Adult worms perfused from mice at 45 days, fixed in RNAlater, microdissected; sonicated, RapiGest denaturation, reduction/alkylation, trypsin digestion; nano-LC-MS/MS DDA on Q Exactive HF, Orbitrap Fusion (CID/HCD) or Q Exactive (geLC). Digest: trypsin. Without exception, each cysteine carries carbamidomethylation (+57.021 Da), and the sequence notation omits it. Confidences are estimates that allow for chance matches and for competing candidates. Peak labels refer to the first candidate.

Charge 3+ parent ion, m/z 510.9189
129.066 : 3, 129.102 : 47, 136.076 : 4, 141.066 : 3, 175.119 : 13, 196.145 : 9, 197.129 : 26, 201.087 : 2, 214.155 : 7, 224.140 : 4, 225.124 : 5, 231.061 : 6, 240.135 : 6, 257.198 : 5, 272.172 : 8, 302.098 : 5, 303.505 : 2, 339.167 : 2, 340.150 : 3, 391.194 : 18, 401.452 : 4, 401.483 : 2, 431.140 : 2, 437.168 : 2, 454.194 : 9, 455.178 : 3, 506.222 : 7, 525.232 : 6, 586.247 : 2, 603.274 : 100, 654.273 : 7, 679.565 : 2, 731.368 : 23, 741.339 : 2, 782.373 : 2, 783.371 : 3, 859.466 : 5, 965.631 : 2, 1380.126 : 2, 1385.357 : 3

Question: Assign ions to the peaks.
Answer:
175.12 → y1 +R
391.19 → y3 +SE
506.22 → y4 +D
603.27 → y5 +P
731.37 → y6 +K
859.47 → y7 +K
586.25 → y5-NH3
224.14 → b2-H2O
225.12 → b2-NH3
339.17 → b3-H2O
340.15 → b3-NH3
454.19 → b4-H2O
455.18 → b4-NH3
525.23 → b5-H2O
654.27 → b6-H2O
782.37 → b7-H2O
214.16 → a2
201.09 → internal-AE
231.06 → internal-DD
257.20 → internal-KK
302.10 → internal-DDA
431.14 → internal-DDAE

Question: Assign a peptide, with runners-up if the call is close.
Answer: QLDDAEKKPDSER [0.99]

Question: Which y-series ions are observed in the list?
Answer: y1, y3, y4, y5, y6 and y7.

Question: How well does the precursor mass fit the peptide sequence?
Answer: The computed m/z is 510.9180; the error is therefore +1.8 ppm.

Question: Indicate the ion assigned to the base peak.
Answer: At m/z 603.274 the ion is y5, which denotes the last 5 residues (PDSER), charge 1+.

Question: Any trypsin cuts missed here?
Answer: Yes, 1: after K7.